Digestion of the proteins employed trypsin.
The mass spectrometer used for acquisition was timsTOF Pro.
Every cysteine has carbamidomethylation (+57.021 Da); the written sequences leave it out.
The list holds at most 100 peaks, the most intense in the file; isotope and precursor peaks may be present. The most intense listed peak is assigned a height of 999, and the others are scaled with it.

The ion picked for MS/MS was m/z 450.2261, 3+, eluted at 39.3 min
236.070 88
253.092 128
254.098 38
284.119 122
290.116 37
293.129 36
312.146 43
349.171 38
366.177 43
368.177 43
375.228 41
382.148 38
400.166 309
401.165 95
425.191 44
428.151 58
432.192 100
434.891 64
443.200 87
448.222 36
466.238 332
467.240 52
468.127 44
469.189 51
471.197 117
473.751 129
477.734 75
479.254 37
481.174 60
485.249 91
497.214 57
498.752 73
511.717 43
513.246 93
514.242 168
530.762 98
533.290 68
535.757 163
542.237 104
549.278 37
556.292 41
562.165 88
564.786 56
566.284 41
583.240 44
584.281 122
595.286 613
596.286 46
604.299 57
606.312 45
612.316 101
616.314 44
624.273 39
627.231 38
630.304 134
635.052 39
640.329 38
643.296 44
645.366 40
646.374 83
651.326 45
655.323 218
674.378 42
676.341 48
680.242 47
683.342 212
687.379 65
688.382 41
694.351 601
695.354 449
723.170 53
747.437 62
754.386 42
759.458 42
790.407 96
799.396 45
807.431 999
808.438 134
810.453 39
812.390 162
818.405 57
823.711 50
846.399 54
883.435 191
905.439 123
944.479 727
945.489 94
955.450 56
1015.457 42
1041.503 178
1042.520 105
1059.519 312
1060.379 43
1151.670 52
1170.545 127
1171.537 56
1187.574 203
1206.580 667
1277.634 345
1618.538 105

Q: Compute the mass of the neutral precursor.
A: 1347.656 Da, which is the difference m/z − 1.00728 multiplied by 3.

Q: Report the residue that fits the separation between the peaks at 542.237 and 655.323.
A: The distance between the peaks is 113.086, which fits the residue mass of leucine or isoleucine (L/I), 113.084.

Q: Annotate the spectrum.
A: y3 at 466.238, y4 at 595.286, y5 at 694.351, y6 at 807.431, y7 at 944.479, y8 at 1059.519, y9 at 1206.580, y10 at 1277.634, b5 at 542.237, b6 at 655.323, b7 at 754.386, b8 at 883.435, y5-H2O at 676.341, y6-NH3 at 790.407, y8-H2O at 1041.503, y10-H2O++ at 630.304, a5 at 514.242, DH internal at 253.092, DHI internal at 366.177, AFDH internal at 471.197, FDHI internal at 513.246, DH internal isotope at 254.098, y3 isotope at 467.240, y4 isotope at 596.286, y5 isotope at 695.354, y6 isotope at 808.438, y7 isotope at 945.489

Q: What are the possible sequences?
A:
#1 AAFDHIVEYQR (confident, 99%)

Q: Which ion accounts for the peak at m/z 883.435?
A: m/z 883.435 = b8; the first 8 residues (AAFDHIVE), charge 1+.